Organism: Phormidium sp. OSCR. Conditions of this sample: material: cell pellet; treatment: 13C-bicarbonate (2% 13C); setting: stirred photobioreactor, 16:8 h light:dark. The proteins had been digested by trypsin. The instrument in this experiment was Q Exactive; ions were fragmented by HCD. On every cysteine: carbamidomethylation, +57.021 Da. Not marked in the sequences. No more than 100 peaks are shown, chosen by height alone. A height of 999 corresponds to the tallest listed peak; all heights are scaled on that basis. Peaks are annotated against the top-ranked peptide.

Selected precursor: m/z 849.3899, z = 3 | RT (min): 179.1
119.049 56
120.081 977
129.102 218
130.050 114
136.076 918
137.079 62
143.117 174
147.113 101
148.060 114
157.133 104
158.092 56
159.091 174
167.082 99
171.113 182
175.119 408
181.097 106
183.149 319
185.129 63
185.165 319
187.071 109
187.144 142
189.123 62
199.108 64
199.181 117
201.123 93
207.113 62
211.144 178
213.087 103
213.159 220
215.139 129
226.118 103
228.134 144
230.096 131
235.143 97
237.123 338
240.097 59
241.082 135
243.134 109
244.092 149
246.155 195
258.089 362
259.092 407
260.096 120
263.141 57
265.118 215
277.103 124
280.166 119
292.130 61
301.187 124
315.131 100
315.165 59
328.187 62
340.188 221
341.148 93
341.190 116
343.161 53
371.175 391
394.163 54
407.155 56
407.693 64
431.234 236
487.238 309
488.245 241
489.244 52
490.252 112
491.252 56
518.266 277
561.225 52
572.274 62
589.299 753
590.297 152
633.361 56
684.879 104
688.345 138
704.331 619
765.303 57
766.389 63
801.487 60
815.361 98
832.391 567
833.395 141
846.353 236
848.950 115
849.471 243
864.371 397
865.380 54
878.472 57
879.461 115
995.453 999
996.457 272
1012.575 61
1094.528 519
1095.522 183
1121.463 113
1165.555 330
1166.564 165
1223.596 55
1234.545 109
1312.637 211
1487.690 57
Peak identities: 175.119 y1, 246.155 y2, 431.234 y4, 518.266 y5, 589.299 y6, 704.331 y7, 832.391 y8, 995.453 y9, 1094.528 y10, 1165.555 y11, 1312.637 y12, 265.118 b2, 394.163 b3, 765.303 b7, 864.371 b8, 1121.463 b10, 1234.545 b11, 158.092 y1-NH3, 572.274 y6-NH3, 815.361 y8-NH3, 407.693 y8-H2O 2+, 561.225 b5-H2O, 846.353 b8-H2O, 237.123 a2, 143.117 int(AV-CO), 171.113 int(AV), 187.071 int(GE), 230.096 int(PC-CO), 235.143 int(VY-CO), 244.092 int(QD), 258.089 int(PC), 263.141 int(VY), 292.130 int(YQ), 315.131 int(EQG), 343.161 int(GEGV), 371.175 int(PCL), 407.155 int(YQD), 688.345 int(PCLFAV), 120.081 immonium F, 136.076 immonium Y, 137.079 immonium Y 13C, 590.297 y6 13C, 833.395 y8 13C, 865.380 b8 13C, 996.457 y9 13C, 1095.522 y10 13C, 1166.564 y11 13C
Proposed sequence: TYEQGEGVPCLFAVYQDASGQAR
Estimated probability: 99%
Molecular formula: C110H164N30O38S | Precursor mass error: -2.5 ppm | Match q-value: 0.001 | Neutral mass: 2545.148 Da